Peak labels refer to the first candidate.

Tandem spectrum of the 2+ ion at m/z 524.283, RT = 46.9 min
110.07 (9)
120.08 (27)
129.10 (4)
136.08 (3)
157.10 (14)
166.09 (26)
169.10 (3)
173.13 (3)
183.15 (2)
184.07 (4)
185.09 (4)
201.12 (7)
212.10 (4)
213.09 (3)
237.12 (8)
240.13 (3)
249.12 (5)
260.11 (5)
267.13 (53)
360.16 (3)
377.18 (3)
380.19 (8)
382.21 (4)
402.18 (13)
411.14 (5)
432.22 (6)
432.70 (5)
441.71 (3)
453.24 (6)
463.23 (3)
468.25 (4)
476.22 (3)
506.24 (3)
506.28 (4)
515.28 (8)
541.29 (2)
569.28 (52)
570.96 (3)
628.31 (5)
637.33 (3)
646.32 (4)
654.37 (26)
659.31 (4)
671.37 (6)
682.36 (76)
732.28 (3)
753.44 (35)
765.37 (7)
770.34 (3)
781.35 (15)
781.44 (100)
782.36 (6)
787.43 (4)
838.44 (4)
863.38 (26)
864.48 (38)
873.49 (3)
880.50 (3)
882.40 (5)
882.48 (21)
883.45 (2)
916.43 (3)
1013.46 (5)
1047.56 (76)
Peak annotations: 110.07 H immonium, 120.08 F immonium, 166.09 y1, 173.13 internal VT-CO, 201.12 internal VT, 249.12 y2-H2O, 267.13 y2, 382.21 b7-H2O++, 432.22 b4, 515.28 precursor-H2O++, 541.29 a5, 569.28 b5, 654.37 a6, 682.36 b6, 753.44 a7, 781.44 b7, 873.49 y7, 882.48 b8, 1047.56 precursor
Interpretation: SSTRHIVTF, 99%
Explained intensity: 67%
Backbone bonds with an ion: 6 of 8
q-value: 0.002
Species: Homo sapiens
Neutral mass: 1046.551 Da
Residues whose order the peaks leave open: T3-R4

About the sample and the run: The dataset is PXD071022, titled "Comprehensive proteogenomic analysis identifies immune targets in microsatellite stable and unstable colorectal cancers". This sample is of Homo sapiens origin. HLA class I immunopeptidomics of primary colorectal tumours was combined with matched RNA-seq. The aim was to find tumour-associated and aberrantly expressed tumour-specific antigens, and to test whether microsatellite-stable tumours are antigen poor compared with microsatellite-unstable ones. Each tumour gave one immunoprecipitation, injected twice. Conditions of this sample: material: primary tumor tissue (colon); clinical group: mucinous adenocarcinoma; extract: HLA class I peptides (W6/32 immunoprecipitation). Measurement was carried out with no protease digestion. Acquisition instrument: Orbitrap Ascend.